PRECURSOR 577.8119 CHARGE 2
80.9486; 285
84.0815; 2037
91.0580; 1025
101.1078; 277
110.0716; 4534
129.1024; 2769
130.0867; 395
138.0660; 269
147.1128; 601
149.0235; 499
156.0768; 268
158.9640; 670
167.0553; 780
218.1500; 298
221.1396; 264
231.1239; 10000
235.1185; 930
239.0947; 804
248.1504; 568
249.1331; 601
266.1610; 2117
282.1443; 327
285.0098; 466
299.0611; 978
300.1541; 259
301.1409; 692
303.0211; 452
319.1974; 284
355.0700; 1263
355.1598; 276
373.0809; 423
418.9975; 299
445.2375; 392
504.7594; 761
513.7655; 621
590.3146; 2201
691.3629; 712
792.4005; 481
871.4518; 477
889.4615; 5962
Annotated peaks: 147.1128 [y_1 +K], 218.1500 [y_2 +A], 319.1974 [y_3 +T], 590.3146 [y_6 +PSS], 691.3629 [y_7 +T], 889.4615 [y_9 +PT], 445.2375 [y_9^2], 513.7655 [y_10^2 +H], 266.1610 [b_2 +KH], 504.7594 [b_10^2], 129.1024 [y_1-18], 130.0867 [y_1-17], 871.4518 [y_9-18], 248.1504 [b_2-18], 249.1331 [b_2-17], 101.1078 [a_1], 235.1185 [internal HP], 282.1443 [internal PTT-18], 300.1541 [internal PTT], 84.0815 [immonium K-17], 110.0716 [immonium H]
Assignment: KHPTTPSSTAK
Match confidence: almost certain
Calculated mass: 1153.6091 Da | Matched intensity: 57% | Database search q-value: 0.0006 | Protein match: Bromodomain-containing protein 4 (BRD4, O60885) | Protein positions: 1208-1218 | Observed mass: 1153.609 Da | Specificity: one end was not made by the enzyme

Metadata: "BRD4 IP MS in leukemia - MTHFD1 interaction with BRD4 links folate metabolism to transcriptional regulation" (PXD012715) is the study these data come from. This sample is of Homo sapiens origin. Recorded for this sample: material: nuclear extract of leukemia cells; extract: BRD4 immunopurification, on-bead digest. Digest: trypsin. Instrument used: Q Exactive. Fragmentation used: HCD.